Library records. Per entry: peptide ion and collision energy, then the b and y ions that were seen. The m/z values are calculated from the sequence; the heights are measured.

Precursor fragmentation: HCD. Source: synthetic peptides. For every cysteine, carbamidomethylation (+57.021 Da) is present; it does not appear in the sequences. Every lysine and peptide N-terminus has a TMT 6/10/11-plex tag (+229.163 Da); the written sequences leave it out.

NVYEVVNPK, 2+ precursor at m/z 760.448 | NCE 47
* peak 344.213 I=100 [b1]
* peak 376.276 I=26 [y1]
* peak 443.282 I=46 [b2]
* peak 473.328 I=61 [y2]
* peak 587.371 I=8 [y3]
* peak 606.345 I=29 [b3]
* peak 686.440 I=3 [y4]
* peak 735.387 I=53 [b4]
* peak 785.508 I=1 [y5]
* peak 834.456 I=13 [b5]
* peak 933.524 I=3 [b6]

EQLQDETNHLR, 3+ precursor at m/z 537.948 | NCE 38
* peak 175.119 I=26 [y1]
* peak 213.135 I=9 [y3++]
* peak 270.156 I=4 [y4++]
* peak 288.203 I=18 [y2]
* peak 320.680 I=5 [y5++]
* peak 359.213 I=31 [b1]
* peak 385.201 I=2 [y6++]
* peak 425.262 I=14 [y3]
* peak 442.715 I=2 [y7++]
* peak 487.271 I=100 [b2]
* peak 539.305 I=14 [y4]
* peak 600.355 I=26 [b3]
* peak 640.353 I=15 [y5]
* peak 728.414 I=4 [b4]
* peak 769.395 I=7 [y6]
* peak 843.441 I=7 [b5]
* peak 884.422 I=13 [y7]
* peak 972.484 I=1 [b6]
* peak 1012.481 I=2 [y8]

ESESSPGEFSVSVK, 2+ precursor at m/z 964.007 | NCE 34
* peak 359.213 I=48 [b1]
* peak 376.276 I=100 [y1]
* peak 446.245 I=19 [b2]
* peak 475.344 I=29 [y2]
* peak 562.376 I=75 [y3]
* peak 575.287 I=45 [b3]
* peak 589.835 I=4 [y9++]
* peak 633.351 I=2 [y10++]
* peak 661.445 I=15 [y4]
* peak 662.319 I=36 [b4]
* peak 748.477 I=22 [y5]
* peak 749.352 I=65 [b5]
* peak 846.404 I=1 [b6]
* peak 895.545 I=22 [y6]
* peak 903.426 I=6 [b7]
* peak 1024.588 I=5 [y7]
* peak 1032.468 I=23 [b8]
* peak 1081.609 I=6 [y8]
* peak 1178.662 I=49 [y9]
* peak 1265.694 I=10 [y10]
* peak 1266.569 I=10 [b10]
* peak 1352.726 I=11 [y11]
* peak 1365.637 I=10 [b11]
* peak 1452.669 I=6 [b12]
* peak 1481.769 I=2 [y12]
* peak 1551.738 I=4 [b13]
* peak 1568.801 I=6 [y13]

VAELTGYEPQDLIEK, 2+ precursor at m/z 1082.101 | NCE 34
* peak 329.239 I=74 [b1]
* peak 376.276 I=89 [y1]
* peak 400.276 I=45 [b2]
* peak 505.318 I=67 [y2]
* peak 529.318 I=100 [b3]
* peak 536.316 I=3 [y7++]
* peak 618.402 I=27 [y3]
* peak 642.402 I=60 [b4]
* peak 731.486 I=55 [y4]
* peak 743.450 I=42 [b5]
* peak 800.472 I=23 [b6]
* peak 846.513 I=10 [y5]
* peak 963.535 I=25 [b7]
* peak 974.572 I=2 [y6]
* peak 1071.625 I=71 [y7]
* peak 1092.578 I=61 [b8]
* peak 1189.630 I=1 [b9]
* peak 1200.667 I=12 [y8]
* peak 1317.689 I=2 [b10]
* peak 1363.731 I=4 [y9]
* peak 1420.752 I=10 [y10]
* peak 1432.716 I=9 [b11]
* peak 1521.800 I=6 [y11]
* peak 1545.800 I=2 [b12]
* peak 1634.884 I=2 [y12]

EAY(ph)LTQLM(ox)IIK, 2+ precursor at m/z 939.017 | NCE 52
* peak 359.213 I=100 [b1]
* peak 376.276 I=36 [y1]
* peak 430.250 I=78 [b2]
* peak 489.360 I=14 [y2]
* peak 602.444 I=3 [y3]
* peak 673.280 I=41 [b3]
* peak 786.364 I=11 [b4]
* peak 887.411 I=4 [b5]
* peak 1015.470 I=3 [b6]

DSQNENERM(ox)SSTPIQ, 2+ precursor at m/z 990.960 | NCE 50
* peak 147.076 I=57 [y1]
* peak 260.160 I=22 [y2]
* peak 345.197 I=100 [b1]
* peak 357.213 I=17 [y3]
* peak 432.229 I=44 [b2]
* peak 458.261 I=3 [y4]
* peak 560.288 I=44 [b3]
* peak 601.784 I=5 [b8++]
* peak 674.331 I=42 [b4]
* peak 803.373 I=33 [b5]
* peak 917.416 I=20 [b6]
* peak 1046.459 I=15 [b7]

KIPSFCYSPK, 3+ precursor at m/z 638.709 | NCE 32
* peak 237.168 I=13 [y2++]
* peak 280.684 I=2 [y3++]
* peak 294.218 I=27 [b1++]
* peak 350.760 I=49 [b2++]
* peak 376.276 I=23 [y1]
* peak 399.286 I=3 [b3++]
* peak 442.231 I=1 [y5++]
* peak 442.802 I=32 [b4++]
* peak 473.328 I=100 [y2]
* peak 516.336 I=25 [b5++]
* peak 560.361 I=47 [y3]
* peak 587.428 I=26 [b1]
* peak 596.352 I=69 [b6++]
* peak 607.807 I=8 [y8++]
* peak 677.883 I=35 [b7++]
* peak 700.512 I=26 [b2]
* peak 721.399 I=39 [b8++]
* peak 723.424 I=31 [y4]
* peak 883.455 I=23 [y5]
* peak 884.597 I=4 [b4]
* peak 1030.523 I=9 [y6]
* peak 1031.665 I=4 [b5]
* peak 1117.555 I=8 [y7]
* peak 1191.696 I=6 [b6]
* peak 1214.608 I=36 [y8]
* peak 1327.692 I=6 [y9]
* peak 1354.759 I=4 [b7]
* peak 1441.791 I=9 [b8]

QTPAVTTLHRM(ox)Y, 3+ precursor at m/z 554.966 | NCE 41
* peak 311.642 I=5 [y4++]
* peak 358.229 I=27 [b1]
* peak 459.276 I=79 [b2]
* peak 485.218 I=4 [y3]
* peak 556.329 I=2 [b3]
* peak 622.277 I=10 [y4]
* peak 627.366 I=100 [b4]
* peak 726.435 I=20 [b5]
* peak 735.361 I=5 [y5]
* peak 827.482 I=4 [b6]
* peak 836.408 I=5 [y6]
* peak 928.530 I=3 [b7]
* peak 937.456 I=5 [y7]